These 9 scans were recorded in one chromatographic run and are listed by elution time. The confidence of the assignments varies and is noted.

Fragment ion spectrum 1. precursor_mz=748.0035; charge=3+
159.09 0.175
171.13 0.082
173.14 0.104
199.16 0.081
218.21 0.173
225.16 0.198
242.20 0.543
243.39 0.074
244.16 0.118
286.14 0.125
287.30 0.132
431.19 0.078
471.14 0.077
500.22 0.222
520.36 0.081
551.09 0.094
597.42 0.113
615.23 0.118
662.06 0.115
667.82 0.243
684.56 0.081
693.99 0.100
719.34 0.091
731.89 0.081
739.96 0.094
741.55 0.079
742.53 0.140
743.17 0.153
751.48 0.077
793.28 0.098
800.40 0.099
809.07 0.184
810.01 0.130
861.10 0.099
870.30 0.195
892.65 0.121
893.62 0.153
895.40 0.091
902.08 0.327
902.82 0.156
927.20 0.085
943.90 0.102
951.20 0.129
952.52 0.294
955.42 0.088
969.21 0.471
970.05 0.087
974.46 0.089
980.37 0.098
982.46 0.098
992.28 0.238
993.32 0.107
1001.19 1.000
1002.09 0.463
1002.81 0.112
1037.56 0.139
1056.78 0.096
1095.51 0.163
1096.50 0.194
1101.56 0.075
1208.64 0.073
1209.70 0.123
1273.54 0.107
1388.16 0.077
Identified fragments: y17++ 1001.19; b2 242.20; b8 969.21; y15++ 902.08; y16++ 952.52; y17+++ 667.82; y14++ or b14-NH3++ 809.07; immonium W 159.09; y2 218.21; y11 1273.54; y12++ 693.99; y7-NH3 793.28; y9++ 551.09; b16++ or y8-H2O 955.42; b8 iso1 970.05; y13++ 751.48; y9 1101.56
Best candidate: LQPTWN[Deamidated]DLGDKYNSM[Oxidation]EDAK, probability 98%
Error: -0.4 ppm
Cleavages seen: 8 of 18
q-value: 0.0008
Order not shown by the fragments: L1-Q2, W5-N6, G9-D10, K11-D17, A18-K19

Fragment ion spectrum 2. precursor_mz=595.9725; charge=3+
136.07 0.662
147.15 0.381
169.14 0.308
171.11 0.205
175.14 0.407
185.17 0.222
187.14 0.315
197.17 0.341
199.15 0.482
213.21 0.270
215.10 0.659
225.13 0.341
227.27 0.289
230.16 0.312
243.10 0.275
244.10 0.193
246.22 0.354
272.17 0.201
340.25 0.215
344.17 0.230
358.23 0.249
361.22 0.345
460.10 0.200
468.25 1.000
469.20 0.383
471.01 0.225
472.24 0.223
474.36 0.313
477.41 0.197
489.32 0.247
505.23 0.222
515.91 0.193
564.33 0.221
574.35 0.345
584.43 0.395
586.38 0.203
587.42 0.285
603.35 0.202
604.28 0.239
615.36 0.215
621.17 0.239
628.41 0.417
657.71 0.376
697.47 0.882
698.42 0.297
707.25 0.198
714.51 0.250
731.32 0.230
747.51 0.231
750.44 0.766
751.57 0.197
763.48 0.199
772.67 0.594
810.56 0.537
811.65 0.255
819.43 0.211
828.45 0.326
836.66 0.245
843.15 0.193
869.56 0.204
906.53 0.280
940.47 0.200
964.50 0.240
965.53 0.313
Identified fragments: y4 468.25; y6 697.47; a2 215.10; y13++ 772.67; y7 810.56; y1 175.14; y10++ 584.43; y4 iso1 469.20; y11++ 657.71; b2-H2O 225.13; y6 iso1 698.42; b2 243.10; y7 iso1 811.65; b3 358.23; b6-NH3 731.32
Best candidate: [Acetyl]-AEDNFEDIITKPPVR, probability 85%
Error: +0.7 ppm
Cleavages seen: 8 of 14
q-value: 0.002
Order not shown by the fragments: A1-E2, E6-I8, T10-K11, P12-V14

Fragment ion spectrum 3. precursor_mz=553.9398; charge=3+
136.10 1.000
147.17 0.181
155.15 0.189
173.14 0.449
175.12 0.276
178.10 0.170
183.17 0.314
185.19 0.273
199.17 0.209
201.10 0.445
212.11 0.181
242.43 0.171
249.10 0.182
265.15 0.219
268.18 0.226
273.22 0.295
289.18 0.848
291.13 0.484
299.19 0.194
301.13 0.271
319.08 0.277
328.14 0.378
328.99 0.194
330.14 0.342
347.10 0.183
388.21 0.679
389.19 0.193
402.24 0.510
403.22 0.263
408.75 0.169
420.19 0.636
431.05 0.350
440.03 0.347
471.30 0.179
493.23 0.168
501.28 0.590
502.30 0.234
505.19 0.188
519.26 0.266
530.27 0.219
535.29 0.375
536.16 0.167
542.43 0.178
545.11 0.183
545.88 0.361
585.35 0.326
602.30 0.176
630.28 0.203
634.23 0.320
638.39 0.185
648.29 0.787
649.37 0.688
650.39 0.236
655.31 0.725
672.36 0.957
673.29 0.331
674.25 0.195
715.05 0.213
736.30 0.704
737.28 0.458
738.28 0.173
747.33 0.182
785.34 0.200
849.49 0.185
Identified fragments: immonium Y 136.10; y3 289.18; b5 648.29; y7 736.30; y4 388.21; b3 420.19; b4-H2O 501.28; a2 291.13; y5 535.29; b2 319.08; y1 175.12; b2-H2O 301.13; b4 519.26; b4-H2O iso1 502.30; y5++ 268.18; b12++ 715.05; b5-H2O 630.28; y4 iso1 389.19; y8 849.49; y5 iso1 536.16
Best candidate: [Acetyl]-LYTVEYLSNM[Oxidation]VGGR, probability 90%
Error: +0.1 ppm
Cleavages seen: 11 of 13
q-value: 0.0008
Order not shown by the fragments: L1-Y2, S8-N9

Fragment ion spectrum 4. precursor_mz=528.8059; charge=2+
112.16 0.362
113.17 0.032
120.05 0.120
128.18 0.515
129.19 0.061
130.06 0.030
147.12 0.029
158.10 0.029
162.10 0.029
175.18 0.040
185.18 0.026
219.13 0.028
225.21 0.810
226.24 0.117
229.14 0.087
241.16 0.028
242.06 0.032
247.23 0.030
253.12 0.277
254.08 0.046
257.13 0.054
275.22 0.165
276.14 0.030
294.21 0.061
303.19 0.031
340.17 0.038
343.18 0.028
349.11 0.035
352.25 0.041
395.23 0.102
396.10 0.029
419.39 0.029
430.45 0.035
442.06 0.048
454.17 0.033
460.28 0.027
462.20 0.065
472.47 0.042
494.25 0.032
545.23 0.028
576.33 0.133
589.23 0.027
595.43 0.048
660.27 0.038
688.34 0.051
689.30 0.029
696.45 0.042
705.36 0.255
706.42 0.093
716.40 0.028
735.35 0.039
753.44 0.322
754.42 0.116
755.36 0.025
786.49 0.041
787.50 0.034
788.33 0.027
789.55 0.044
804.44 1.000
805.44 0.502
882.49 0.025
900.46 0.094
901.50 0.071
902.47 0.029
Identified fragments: y7 804.44; a2 225.21; a1 128.18; y7 iso1 805.44; b2 253.12; y7-H2O 786.49; y1 175.18; b3 340.17; y2 303.19; y1-NH3 158.10; b8 882.49
Best candidate: [Acetyl]-IPSVSDLKR, probability 25%; or RLAANARER, probability 15%
The evidence is split between these peptides.

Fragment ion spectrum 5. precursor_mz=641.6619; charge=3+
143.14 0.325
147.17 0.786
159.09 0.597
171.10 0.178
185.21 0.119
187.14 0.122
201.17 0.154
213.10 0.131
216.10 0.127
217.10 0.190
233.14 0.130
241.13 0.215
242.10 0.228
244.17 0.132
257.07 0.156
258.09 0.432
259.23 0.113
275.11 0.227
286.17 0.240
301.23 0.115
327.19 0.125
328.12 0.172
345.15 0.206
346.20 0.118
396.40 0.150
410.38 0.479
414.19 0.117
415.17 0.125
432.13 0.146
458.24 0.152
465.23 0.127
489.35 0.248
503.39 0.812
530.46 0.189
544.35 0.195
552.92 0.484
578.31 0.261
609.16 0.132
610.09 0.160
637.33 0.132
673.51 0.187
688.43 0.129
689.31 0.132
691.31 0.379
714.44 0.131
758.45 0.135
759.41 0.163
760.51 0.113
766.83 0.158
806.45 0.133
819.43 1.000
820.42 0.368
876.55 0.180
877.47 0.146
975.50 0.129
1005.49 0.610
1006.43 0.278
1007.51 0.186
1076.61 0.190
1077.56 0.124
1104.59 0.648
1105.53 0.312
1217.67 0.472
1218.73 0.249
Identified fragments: y7 or b6 819.43; b7++ 503.39; y1 147.17; b8 or y9 1104.59; b7 1005.49; immonium W 159.09; b8++ 552.92; b6++ 410.38; b9 1217.67; y2-NH3 258.09; b5 691.31; b7 iso1 1006.43; b4 or y5 578.31; b9 iso1 1218.73; y2 275.11; y3-NH3 345.15; b10++ 673.51; a1 171.10; y2-H2O 257.07; y6-NH3 689.31; b3++ 233.14; b3 465.23
Best candidate: [Acetyl]-RHEILQWVLQTDSQQ, probability 65%

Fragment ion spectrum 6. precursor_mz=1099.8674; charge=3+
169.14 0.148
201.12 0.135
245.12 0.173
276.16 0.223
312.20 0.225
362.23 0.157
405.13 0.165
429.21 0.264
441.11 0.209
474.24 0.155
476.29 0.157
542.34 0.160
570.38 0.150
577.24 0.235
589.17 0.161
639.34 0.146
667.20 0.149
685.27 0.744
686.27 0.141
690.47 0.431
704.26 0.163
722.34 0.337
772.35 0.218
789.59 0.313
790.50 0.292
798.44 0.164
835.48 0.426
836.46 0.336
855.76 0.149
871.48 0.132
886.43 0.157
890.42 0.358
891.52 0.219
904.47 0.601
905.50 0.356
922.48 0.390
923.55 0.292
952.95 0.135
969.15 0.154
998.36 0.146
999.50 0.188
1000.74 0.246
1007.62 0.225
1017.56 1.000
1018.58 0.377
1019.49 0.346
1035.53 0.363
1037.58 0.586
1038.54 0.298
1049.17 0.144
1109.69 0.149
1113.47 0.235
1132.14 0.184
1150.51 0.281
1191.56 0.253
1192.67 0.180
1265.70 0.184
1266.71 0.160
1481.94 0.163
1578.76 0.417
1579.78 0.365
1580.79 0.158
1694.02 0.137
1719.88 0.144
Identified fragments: nothing assigned
Best candidate: unknown

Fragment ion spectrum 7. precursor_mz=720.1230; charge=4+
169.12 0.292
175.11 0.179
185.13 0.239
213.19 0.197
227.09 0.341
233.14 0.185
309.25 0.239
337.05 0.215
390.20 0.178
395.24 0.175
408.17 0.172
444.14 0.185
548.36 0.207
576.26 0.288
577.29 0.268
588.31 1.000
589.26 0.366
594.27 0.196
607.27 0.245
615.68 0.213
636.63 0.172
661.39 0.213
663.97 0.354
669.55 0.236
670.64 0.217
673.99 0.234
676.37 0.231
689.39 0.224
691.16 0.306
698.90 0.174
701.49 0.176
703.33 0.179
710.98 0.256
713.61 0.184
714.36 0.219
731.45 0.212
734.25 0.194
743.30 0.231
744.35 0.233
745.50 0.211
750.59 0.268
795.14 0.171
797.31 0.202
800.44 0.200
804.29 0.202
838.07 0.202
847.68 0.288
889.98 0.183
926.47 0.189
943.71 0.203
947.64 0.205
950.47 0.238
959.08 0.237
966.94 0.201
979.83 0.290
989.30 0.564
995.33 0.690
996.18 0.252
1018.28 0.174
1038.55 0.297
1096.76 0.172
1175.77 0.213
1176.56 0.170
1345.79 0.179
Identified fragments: y5 588.31; y17++ 995.33; y5 iso1 589.26; y17+++ 663.97; y18++ 1038.55; b5 576.26; a2 309.25; b6 689.39; b2 337.05; y10 1175.77; a6 661.39; y7 804.29; y1 175.11; y6 703.33; b3-H2O 390.20; b3 408.17
Best candidate: [Acetyl]-FFAPAILSPNLFQLTPHHTDPQTSR, probability 35%

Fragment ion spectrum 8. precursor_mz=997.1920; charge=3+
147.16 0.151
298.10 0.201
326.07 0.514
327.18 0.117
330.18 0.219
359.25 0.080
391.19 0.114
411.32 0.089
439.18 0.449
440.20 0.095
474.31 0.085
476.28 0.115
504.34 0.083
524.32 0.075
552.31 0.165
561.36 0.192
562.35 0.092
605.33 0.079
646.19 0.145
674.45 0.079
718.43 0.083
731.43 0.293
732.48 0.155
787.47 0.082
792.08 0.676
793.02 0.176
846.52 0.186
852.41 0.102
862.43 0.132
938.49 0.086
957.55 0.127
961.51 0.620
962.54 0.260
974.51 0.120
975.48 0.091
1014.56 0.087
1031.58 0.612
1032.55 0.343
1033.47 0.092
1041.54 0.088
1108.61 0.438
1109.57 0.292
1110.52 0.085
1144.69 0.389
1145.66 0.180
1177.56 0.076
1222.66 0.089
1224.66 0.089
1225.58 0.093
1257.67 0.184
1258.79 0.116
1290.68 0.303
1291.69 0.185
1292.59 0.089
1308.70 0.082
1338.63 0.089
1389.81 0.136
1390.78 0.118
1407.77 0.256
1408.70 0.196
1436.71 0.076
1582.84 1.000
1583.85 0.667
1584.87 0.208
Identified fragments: y14 1582.84; y14++ 792.08; y14 iso1 1583.85; b9 961.51; y10 1031.58; b10 1108.61; y11 1144.69; y10 iso1 1032.55; b12-H2O 1290.68; y7 731.43; b10 iso1 1109.57; b9 iso1 962.54; b13 1407.77; b13 iso1 1408.70; y5 561.36; y8 846.52; y12 1257.67; y11 iso1 1145.66; y7 iso1 732.48; y1 147.16; b13-H2O 1389.81; b8 862.43; y9-NH3 957.55; y9 974.51; b13-H2O iso1 1390.78; a5 476.28; b4 391.19; y5 iso1 562.35; y9 iso1 975.48; y10-NH3 1014.56; y4 474.31; b5 504.34; b12 1308.70; y3 359.25; y6 674.45
Best candidate: GLYGIKDDVFLSVPC[Nethylmaleimide]ILGQN[Deamidated]GISDLVK, probability 95%
Error: +0.8 ppm
Cleavages seen: 18 of 26
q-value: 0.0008
Order not shown by the fragments: G1-G4, K6-D8, L11-S12, P14-C15, L25-V26

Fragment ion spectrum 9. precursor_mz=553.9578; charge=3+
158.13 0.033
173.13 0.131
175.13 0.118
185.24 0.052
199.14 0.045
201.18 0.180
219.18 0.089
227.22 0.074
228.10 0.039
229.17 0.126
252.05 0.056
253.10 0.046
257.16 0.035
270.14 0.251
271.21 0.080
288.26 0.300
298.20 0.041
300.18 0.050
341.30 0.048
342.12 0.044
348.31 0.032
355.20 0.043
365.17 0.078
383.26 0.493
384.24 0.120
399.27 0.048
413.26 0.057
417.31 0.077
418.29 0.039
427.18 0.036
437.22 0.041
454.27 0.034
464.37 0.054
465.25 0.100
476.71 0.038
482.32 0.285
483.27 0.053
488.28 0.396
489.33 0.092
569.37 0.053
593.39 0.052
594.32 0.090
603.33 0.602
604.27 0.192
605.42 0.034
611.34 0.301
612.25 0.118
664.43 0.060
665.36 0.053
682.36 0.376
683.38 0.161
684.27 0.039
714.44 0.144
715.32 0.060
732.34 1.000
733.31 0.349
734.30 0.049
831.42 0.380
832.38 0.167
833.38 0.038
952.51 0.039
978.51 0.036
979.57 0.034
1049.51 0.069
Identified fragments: y6 732.34; y5 603.33; b3 383.26; y4 488.28; y7 831.42; b6 682.36; y6 iso1 733.31; b5 611.34; y2 288.26; b4 482.32; b2 270.14; y5 iso1 604.27; y7 iso1 832.38; b6 iso1 683.38; y6-H2O 714.44; b3 iso1 384.24; b5 iso1 612.25; y1 175.13; b4-NH3 or b8++ 465.25; y4 iso1 489.33; b5-NH3 594.32; b3-H2O 365.17; y3 417.31; y9 1049.51; b6-H2O 664.43; b4-H2O 464.37; b4 iso1 483.27; b5-H2O 593.39; y3-H2O 399.27; a3 355.20; y8 978.51; a4 454.27; y1-NH3 158.13
Best candidate: [Acetyl]-LNLVEAFVEDAELR, probability 80%

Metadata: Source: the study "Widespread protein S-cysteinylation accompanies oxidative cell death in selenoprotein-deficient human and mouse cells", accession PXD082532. Species in the dataset: Homo sapiens and Mus musculus. In situ TCA precipitation, lysis with NEM thiol blocking, acetone re-precipitation, in-gel trypsin digestion; C18 nanoLC 130-min gradient, Orbitrap Fusion Lumos with FAIMS (-40/-55/-70 V), DDA with HCD and ion-trap MS2. Recorded for this sample: extract: in-gel tryptic digest. Peptides were produced with trypsin as the protease. The instrument in this experiment was Orbitrap Fusion Lumos; ions were fragmented by HCD. The fragment scans are low resolution (about ±0.5 m/z).